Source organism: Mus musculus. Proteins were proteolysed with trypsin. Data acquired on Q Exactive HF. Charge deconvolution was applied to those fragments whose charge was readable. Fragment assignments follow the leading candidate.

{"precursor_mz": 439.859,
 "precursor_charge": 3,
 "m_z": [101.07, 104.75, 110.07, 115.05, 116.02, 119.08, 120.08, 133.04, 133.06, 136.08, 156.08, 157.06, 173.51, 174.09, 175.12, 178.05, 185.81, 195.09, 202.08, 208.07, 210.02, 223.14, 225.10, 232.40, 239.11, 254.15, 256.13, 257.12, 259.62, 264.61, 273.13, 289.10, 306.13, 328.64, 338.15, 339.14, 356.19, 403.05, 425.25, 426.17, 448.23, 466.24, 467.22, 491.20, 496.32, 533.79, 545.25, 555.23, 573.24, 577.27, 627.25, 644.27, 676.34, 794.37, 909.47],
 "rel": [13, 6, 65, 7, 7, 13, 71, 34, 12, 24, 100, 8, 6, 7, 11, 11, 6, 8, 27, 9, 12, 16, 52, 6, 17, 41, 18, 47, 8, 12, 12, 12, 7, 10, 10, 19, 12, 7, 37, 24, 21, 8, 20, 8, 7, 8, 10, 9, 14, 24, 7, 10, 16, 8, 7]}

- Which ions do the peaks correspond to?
  * 156.08 = y1 +H
* 257.12 = y2 +T
* 356.19 = y3 +V
* 644.27 = y5 +C[Carbamidomethyl]Q
* 225.10 = b2 +SH
* 339.14 = b3 +N
* 426.17 = b4 +S
* 573.24 = b5 +F
* 239.11 = y2-H2O
* 466.24 = y4-H2O
* 467.22 = y4-NH3
* 627.25 = y5-NH3
* 555.23 = b5-H2O
* 328.64 = b6-H2O++
* 545.25 = a5
* 174.09 = internal-NS-CO
* 202.08 = internal-NS
* 289.10 = internal-C[Carbamidomethyl]Q
* 101.07 = immonium Q
* 110.07 = immonium H
* 120.08 = immonium F
* 133.04 = immonium C(cam)

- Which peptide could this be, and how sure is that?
  SHNSFTC[Carbamidomethyl]QVTH (99%)

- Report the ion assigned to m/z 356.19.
  The peak at m/z 356.19 is assigned to y3, which represents the last 3 residues (VTH), charge 1+.

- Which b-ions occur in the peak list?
  b2, b3, b4 and b5.